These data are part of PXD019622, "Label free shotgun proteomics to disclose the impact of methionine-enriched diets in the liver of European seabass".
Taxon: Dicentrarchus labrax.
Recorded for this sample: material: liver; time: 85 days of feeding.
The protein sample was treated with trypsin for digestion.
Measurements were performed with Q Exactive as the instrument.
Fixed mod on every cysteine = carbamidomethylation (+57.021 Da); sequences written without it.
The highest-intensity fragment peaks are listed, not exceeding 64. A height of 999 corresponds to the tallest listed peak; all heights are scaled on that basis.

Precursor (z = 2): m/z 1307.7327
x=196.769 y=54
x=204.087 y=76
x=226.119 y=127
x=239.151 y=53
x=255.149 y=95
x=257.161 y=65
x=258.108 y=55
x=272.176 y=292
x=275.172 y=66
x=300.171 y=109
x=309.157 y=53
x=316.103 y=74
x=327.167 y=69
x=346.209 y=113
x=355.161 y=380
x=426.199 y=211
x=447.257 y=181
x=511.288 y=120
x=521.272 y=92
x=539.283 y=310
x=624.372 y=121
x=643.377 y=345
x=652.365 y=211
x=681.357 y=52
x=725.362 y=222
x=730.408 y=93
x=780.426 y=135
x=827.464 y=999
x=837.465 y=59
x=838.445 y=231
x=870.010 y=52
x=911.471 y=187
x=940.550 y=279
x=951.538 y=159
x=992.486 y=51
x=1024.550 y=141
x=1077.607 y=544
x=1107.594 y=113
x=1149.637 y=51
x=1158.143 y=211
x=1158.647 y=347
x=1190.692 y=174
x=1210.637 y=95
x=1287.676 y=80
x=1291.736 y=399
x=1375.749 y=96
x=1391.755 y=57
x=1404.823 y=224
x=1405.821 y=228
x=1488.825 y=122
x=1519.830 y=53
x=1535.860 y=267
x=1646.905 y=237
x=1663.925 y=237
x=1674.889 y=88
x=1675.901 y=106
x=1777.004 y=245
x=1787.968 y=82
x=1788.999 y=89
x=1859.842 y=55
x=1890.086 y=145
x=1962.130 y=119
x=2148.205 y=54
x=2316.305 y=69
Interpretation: WLPAGEALLQMITIHLPSPVTAQK [0.90]
PTMs: none
Theoretical neutral mass: 2613.4353 Da
Precursor mass error: +6.0 ppm
Share of listed intensity explained: 75%
Cleavages seen: 16 of 23
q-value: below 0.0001
Protein's organism: Dicentrarchus labrax
Neutral mass: 2613.451 Da
Stretches of unproven order: W1-L2, P3-A7, P19-V20, Q23-K24
Assigned peaks:
226.119 int(PAG)
257.161 y(2)-H2O
258.108 int(AGE)
272.176 a(2)
275.172 y(2)
300.171 b(2)
346.209 y(3)
355.161 int(PAGE)
426.199 int(PAGEA)
447.257 y(4)
539.283 int(PAGEAL)
643.377 y(6)
725.362 b(7)
730.408 y(7)
827.464 y(8)
838.445 b(8)
940.550 y(9)
951.538 b(9)
1077.607 y(10)
1149.637 y(22)-NH3++
1158.143 y(22)++
1158.647 y(22)++ isotope
1190.692 y(11)
1210.637 b(11)
1291.736 y(12)
1404.823 y(13)
1405.821 y(13) isotope
1519.830 b(14)-H2O
1535.860 y(14)
1646.905 y(15)-NH3
1663.925 y(15)
1674.889 b(15)
1675.901 b(15) isotope
1777.004 y(16)
1890.086 y(17)